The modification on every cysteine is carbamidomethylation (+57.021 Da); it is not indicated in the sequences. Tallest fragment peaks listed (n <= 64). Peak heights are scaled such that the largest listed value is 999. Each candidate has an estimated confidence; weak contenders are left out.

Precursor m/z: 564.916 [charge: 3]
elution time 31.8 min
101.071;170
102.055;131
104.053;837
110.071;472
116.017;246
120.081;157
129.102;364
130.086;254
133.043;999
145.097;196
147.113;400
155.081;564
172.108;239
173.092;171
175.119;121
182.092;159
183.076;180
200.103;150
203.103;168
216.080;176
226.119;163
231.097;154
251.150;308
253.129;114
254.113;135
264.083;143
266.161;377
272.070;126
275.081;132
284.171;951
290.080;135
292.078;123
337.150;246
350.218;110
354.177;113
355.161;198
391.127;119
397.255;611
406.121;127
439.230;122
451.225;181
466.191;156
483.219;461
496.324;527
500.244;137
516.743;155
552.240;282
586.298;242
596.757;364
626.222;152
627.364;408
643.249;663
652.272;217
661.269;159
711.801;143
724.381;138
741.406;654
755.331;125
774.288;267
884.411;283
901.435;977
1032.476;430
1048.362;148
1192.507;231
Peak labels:
  147.11 y1
  284.17 y2
  397.26 y3
  496.32 y4
  627.36 y5
  741.41 y6
  901.44 y7
  451.23 y7++
  1032.48 y8
  516.74 y8++
  1192.51 y9
  596.76 y9++
  711.80 y11++
  200.10 b2
  129.10 y1-H2O
  130.09 y1-NH3
  266.16 y2-H2O
  724.38 y6-NH3
  884.41 y7-NH3
  652.27 y10-H2O++
  182.09 b2-H2O
  183.08 b2-NH3
  253.13 b3-H2O
  254.11 b3-NH3
  354.18 b4-H2O
  355.16 b4-NH3
  483.22 b5-H2O
  643.25 b6-H2O
  774.29 b7-H2O
  1048.36 b9-H2O
  101.07 a1
  172.11 a2
  145.10 AT-CO internal
  155.08 AT-H2O internal
  173.09 AT internal
  203.10 TE-CO internal
  231.10 TE internal
  251.15 LH internal
  264.08 CM-CO internal
  272.07 EC-H2O internal
  275.08 CN internal
  290.08 EC internal
  292.08 CM internal
  350.22 VLH internal
  391.13 TEC internal
  406.12 MCN internal
  102.06 E immonium
  104.05 M immonium
  110.07 H immonium
  133.04 C(cam) immonium
Candidate: QAATECMCNMVLHK (99%)
Mods: only the fixed ones
Intensity explained: 86%
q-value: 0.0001
Source protein: Protein unc-45 homolog B (UNC45B, Q8IWX7)
Neutral mass: 1691.726 Da
Residues whose order the peaks leave open: Q1-A2, T4-E5

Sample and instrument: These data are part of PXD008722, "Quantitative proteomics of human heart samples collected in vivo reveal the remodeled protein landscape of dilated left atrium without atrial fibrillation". Source organism: Homo sapiens. Experimental condition: material: right atrium biopsy; clinical group: mitral valve regurgitation; fraction: 12. For digestion, trypsin was used. Which instrument and fragmentation? Q Exactive and HCD.